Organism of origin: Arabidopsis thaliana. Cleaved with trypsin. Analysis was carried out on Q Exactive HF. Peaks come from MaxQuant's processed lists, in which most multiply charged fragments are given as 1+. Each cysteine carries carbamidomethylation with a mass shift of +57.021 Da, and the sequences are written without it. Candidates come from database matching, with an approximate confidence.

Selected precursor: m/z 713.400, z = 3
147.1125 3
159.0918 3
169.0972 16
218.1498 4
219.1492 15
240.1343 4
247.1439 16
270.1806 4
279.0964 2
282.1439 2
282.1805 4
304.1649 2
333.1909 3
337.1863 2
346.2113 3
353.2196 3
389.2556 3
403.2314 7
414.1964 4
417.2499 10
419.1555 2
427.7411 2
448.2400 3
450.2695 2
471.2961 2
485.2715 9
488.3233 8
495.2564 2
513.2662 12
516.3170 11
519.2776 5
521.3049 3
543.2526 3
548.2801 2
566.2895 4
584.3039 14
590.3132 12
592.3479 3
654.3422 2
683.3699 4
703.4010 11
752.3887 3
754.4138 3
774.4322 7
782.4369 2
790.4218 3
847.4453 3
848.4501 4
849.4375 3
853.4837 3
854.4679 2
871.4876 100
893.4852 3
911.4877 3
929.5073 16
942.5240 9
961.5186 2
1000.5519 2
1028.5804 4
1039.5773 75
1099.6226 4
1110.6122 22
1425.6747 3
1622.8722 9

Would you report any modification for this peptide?
No reportable modification.

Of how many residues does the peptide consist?
Peptide length = 23 residues.

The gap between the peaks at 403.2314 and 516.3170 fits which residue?
The interval measures 113.0856 and matches leucine or isoleucine (L/I), residue mass 113.0841.

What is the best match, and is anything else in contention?
VFVGLPTTGGVAPAPAIAATEAK
Confidence: confident, 99%

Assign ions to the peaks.
147.1125 [y(1)] | 218.1498 [y(2)] | 448.2400 [y(4)] | 519.2776 [y(5)] | 590.3132 [y(6)] | 703.4010 [y(7)] | 774.4322 [y(8)] | 871.4876 [y(9)] | 942.5240 [y(10)] | 1039.5773 [y(11)] | 1110.6122 [y(12)] | 1622.8722 [y(18)] | 247.1439 [b(2)] | 346.2113 [b(3)] | 403.2314 [b(4)] | 516.3170 [b(5)] | 929.5073 [b(10)] | 1028.5804 [b(11)] | 1099.6226 [b(12)] | 853.4837 [y(9)-18] | 754.4138 [y(17)-18^2] | 854.4679 [b(9)-18] | 219.1492 [a(2)] | 488.3233 [a(5)] | 169.0972 [int(AP)] | 240.1343 [int(APA)] | 270.1806 [int(VGL)] | 282.1805 [int(PAI)] | 304.1649 [int(FVG)] | 337.1863 [int(APAP)] | 353.2196 [int(APAI)] | 414.1964 [int(PTTGG)] | 417.2499 [int(FVGL)] | 450.2695 [int(PAPAI)] | 513.2662 [int(PTTGGV)] | 521.3049 [int(PAPAIA)]

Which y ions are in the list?
y1, y2, y4, y5, y6, y7, y8, y9, y10, y11, y12 and y18.